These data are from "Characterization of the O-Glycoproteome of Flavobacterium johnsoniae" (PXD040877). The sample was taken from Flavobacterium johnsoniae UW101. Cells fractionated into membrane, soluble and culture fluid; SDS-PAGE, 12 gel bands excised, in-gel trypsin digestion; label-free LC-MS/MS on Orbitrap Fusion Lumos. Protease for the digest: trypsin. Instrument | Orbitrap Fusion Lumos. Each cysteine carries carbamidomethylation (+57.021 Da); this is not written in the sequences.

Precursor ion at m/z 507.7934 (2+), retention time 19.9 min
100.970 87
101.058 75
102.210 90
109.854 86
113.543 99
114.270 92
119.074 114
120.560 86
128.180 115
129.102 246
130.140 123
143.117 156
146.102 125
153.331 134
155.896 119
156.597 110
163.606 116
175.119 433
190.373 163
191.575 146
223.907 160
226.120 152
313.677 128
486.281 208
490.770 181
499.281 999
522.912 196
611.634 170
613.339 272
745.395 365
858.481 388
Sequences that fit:
1. RLTANGLNR 0.98
Calculated monoisotopic mass: 1013.5730 Da
Error: -0.8 ppm
Matched intensity: 41%
Species: Flavobacterium johnsoniae
Measured neutral mass: 1013.572 Da
Residues whose order the peaks leave open: T3-G6, L7-N8
What each peak is: 175.119 is y1+, 499.281 is precursor-NH3++, 613.339 is b6+, 745.395 is y7+, 858.481 is y8+